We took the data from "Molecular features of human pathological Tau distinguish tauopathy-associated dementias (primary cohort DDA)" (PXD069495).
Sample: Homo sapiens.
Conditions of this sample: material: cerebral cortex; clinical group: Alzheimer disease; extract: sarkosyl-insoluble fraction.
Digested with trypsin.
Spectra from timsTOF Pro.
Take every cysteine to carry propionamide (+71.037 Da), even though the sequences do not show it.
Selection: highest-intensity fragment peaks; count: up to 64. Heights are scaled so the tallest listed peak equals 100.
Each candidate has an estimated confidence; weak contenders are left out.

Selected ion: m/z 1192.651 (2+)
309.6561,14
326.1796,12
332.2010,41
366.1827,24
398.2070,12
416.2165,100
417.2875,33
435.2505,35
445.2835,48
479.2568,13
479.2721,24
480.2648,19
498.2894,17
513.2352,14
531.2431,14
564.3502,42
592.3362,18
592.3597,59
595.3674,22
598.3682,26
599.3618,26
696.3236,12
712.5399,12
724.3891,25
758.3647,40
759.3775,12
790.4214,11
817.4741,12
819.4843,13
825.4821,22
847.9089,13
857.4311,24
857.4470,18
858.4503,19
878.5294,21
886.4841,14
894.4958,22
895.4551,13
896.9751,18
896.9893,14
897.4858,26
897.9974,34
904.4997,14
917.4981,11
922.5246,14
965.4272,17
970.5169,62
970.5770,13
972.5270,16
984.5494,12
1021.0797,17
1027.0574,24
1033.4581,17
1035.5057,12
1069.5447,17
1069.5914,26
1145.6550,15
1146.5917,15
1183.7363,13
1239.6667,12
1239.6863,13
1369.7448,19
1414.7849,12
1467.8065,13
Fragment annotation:
y4 416.22
y9 970.52
b5 592.36
b4 445.28
b3 332.20
y7 758.36
a4 417.29
y10 1069.59
y17++ isotope 897.49
y8 857.43
y19++ 1027.06
y5 531.24
y5-H2O 513.24
y17++ 896.99
y14 1467.81
y12 1239.69
b13 1414.78
y4-H2O 398.21
b8 917.50
Best candidate: FALIFPDLVEGLVLVNIDPN[Deamidated]GK [uncertain, 55%] / anything else [uncertain, 45%]